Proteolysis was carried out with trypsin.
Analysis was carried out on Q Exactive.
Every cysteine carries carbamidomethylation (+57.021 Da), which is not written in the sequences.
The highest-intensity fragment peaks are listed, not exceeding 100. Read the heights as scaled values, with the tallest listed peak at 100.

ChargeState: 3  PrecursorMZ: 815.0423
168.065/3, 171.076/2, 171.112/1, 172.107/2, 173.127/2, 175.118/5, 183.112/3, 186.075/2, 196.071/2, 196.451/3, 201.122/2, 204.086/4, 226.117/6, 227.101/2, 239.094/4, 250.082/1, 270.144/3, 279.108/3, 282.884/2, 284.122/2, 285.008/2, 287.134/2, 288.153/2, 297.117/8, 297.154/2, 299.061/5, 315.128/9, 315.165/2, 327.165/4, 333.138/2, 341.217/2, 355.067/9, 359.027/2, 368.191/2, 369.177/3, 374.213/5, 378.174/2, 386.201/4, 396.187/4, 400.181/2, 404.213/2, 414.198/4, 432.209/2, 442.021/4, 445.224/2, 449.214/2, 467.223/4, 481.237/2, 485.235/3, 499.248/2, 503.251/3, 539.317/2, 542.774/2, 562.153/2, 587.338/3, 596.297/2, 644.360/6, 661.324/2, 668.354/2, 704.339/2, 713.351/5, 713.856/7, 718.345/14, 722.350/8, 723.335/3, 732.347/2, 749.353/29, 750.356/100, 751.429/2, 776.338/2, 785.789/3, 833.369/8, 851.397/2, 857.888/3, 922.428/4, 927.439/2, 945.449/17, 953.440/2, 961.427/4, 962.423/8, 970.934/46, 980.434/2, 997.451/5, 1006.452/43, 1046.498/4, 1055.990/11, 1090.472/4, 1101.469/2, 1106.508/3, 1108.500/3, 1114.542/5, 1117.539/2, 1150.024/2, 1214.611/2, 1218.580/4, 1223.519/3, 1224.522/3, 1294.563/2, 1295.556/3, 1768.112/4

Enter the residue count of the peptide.
It contains 25 residues.

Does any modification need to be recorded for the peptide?
No, nothing to report.

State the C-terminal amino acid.
Arginine, i.e. R.

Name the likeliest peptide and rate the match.
GSSTVAPERGPQADEQDGSAEAGAR (99%)

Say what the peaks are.
175.118: y1, 270.144: int. STV-18, 288.153: int. STV, 297.154: int. PQA, 315.128: b4-18, 333.138: b4, 374.213: y4, 404.213: a5, 414.198: b5-18, 432.209: b5, 485.235: b6-18, 503.251: b6, 661.324: y7, 718.345: y8, 833.369: y9, 857.888: y17(2+), 961.427: y10, 962.423: b20-17(2+), 970.934: b20(2+), 997.451: y20-18(2+), 1006.452: y20(2+), 1055.990: y21(2+), 1090.472: y11, 1106.508: y22(2+), 1150.024: y23(2+)